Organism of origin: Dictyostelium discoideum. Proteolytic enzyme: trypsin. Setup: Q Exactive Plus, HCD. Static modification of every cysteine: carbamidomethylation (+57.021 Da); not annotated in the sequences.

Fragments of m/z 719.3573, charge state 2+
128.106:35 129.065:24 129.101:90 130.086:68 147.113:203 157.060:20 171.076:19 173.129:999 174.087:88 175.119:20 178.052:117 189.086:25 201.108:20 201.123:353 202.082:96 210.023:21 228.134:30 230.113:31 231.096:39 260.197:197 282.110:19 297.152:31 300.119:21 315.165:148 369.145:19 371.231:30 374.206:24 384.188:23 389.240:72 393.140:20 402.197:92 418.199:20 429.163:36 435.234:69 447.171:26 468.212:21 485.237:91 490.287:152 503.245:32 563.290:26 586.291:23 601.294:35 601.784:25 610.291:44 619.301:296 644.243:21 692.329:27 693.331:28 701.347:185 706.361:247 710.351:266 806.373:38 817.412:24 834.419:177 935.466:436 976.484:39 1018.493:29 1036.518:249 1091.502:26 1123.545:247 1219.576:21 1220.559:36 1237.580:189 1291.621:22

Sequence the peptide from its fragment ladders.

With a charge of 2+, the precursor at m/z 719.3573 amounts to 1436.700 Da as a neutral molecule.

y ions read from the C-terminal end; the starting point is water plus a proton (19.018):
y1 147.113: +128.095 = K
y2 260.197: +113.084 = L/I
y3 389.240: +129.043 = E
y4 490.287: +101.047 = T
y6 706.361: +216.074 = a gap, perhaps D + T, or E + S
y7 834.419: +128.058 = Q
y8 935.466: +101.047 = T
y9 1036.518: +101.052 = T
y10 1123.545: +87.027 = S
y11 1237.580: +114.035 = N
Going from the last y ion to the whole peptide (MH+): 200.13 = a gap, perhaps L/I + S, or T + V

b ladder, read from the N-terminal end, beginning with a proton (1.007):
b2 201.123: +200.116 = a gap, perhaps L/I + S, or T + V
b3 315.165: +114.042 = N
b4 402.197: +87.032 = S
b5 503.245: +101.048 = T

Sequence with mass gaps: [200.116 Da]NSTTQ[216.074 Da]TELK. Any L could be I.

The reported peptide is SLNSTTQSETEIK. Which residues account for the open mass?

200.116 Da is SL, whose residues add up to 200.116.
216.074 Da is SE, whose residues add up to 216.075.
Its calculated mass is 1436.699 Da, and the precursor gives 1436.700.

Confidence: high
Annotation:
mz,ion
129.101,y1-H2O
130.086,y1-NH3
147.113,y1
171.076,int ST-H2O
173.129,a2
174.087,int NS-CO
189.086,int ST
201.123,b2
202.082,int NS
228.134,int LN
230.113,int TQ
231.096,int ET
260.197,y2
297.152,b3-H2O
315.165,b3
371.231,y3-H2O
384.188,b4-H2O
389.240,y3
402.197,b4
447.171,int SETE
485.237,b5-H2O
490.287,y4
503.245,b5
610.291,y11-H2O(2+)
619.301,y11(2+)
706.361,y6
710.351,precursor-H2O(2+)
834.419,y7
935.466,y8
1018.493,y9-H2O
1036.518,y9
1123.545,y10
1219.576,y11-H2O
1220.559,y11-NH3
1237.580,y11